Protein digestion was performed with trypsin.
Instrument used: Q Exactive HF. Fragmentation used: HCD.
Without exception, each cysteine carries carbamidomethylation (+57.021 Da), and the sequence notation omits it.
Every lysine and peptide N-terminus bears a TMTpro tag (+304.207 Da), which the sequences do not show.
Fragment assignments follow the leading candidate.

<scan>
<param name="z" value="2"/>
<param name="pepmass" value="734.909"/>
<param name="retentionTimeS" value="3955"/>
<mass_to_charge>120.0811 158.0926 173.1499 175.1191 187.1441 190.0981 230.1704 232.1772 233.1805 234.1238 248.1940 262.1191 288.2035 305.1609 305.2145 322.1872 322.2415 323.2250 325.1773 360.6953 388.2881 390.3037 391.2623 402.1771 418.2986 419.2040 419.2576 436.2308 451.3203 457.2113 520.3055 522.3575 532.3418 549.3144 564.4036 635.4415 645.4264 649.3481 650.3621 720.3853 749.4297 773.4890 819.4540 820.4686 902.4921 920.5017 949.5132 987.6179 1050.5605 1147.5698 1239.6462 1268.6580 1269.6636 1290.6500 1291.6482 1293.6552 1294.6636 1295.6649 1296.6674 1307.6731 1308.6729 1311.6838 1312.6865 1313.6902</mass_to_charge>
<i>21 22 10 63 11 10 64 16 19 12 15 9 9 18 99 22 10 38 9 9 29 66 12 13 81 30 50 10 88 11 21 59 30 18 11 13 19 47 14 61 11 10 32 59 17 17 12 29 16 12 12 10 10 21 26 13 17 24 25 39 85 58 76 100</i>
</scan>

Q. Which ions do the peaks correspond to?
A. y1 175.1191 | y2 322.1872 | y3 436.2308 | y4 549.3144 | y5 650.3621 | y6 749.4297 | y7 820.4686 | y8 949.5132 | y9 1050.5605 | b1 419.2576 | b2 520.3055 | b3 649.3481 | b4 720.3853 | b5 819.4540 | b6 920.5017 | y1-NH3 158.0926 | y2-NH3 305.1609 | y3-NH3 419.2040 | b6-H2O 902.4921 | a1 391.2623 | immonium F 120.0811 | cleaved tag 305.2145

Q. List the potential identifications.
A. {"NTEAVTLNFR": 0.99}